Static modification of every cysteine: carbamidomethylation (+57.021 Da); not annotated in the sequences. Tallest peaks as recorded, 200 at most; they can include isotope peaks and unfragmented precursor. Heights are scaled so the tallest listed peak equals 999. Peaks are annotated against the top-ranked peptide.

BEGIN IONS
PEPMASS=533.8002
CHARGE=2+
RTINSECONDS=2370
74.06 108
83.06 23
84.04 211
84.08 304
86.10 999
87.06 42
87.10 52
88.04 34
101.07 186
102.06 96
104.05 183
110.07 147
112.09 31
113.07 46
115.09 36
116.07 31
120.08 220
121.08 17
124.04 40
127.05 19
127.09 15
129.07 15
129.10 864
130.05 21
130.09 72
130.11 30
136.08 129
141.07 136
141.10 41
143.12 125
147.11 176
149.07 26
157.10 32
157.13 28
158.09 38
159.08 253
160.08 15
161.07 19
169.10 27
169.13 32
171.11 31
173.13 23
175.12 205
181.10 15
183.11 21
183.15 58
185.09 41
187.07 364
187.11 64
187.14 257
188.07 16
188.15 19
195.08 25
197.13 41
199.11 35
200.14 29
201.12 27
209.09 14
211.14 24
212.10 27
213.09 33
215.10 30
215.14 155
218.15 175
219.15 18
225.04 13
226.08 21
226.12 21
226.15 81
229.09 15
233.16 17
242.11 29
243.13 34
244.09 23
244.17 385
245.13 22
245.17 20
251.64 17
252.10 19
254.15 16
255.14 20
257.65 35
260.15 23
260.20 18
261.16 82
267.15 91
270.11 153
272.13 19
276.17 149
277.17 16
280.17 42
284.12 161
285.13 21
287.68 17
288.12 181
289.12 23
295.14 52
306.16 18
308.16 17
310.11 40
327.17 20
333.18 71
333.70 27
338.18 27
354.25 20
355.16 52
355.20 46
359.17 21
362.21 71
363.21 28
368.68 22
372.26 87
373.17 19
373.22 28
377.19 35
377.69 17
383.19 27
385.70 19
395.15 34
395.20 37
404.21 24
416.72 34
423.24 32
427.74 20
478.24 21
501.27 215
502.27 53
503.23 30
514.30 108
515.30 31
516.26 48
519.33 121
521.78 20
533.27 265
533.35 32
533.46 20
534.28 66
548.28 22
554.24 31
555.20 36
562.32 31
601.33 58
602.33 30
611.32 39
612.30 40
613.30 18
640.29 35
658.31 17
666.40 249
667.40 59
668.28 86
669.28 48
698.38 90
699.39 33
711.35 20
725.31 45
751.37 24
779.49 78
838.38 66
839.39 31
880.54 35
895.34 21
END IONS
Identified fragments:
74.06 immonium T
84.04 immonium E-H2O
84.08 immonium K-NH3
86.10 immonium L/I
87.10 immonium L/I isotope
102.06 immonium E
120.08 immonium F
121.08 immonium F isotope
129.10 y(1)-H2O
130.09 y(1)-NH3
130.11 y(1)-H2O isotope
147.11 y(1)
159.08 a(2)
160.08 a(2) isotope
187.07 b(2)
188.07 b(2) isotope
226.15 y(2)-H2O
244.17 y(2)
245.17 y(2) isotope
270.11 b(3)-H2O
288.12 b(3)
289.12 b(3) isotope
333.70 y(5)++
354.25 y(3)-H2O
362.21 int. TLF
372.26 y(3)
383.19 b(4)-H2O
423.24 int. FFK
519.33 y(4)
666.40 y(5)
667.40 y(5) isotope
779.49 y(6)
880.54 y(7)
Best candidate: GETLFFKPK (very strong, 99%)
Monoisotopic mass: 1065.5859 Da | Precursor error: -0.0 ppm | Explained intensity: 47% | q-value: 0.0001 | Observed mass: 1065.586 Da

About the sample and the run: Digestion of the proteins employed trypsin. Instrument: Q Exactive (fragmentation by HCD).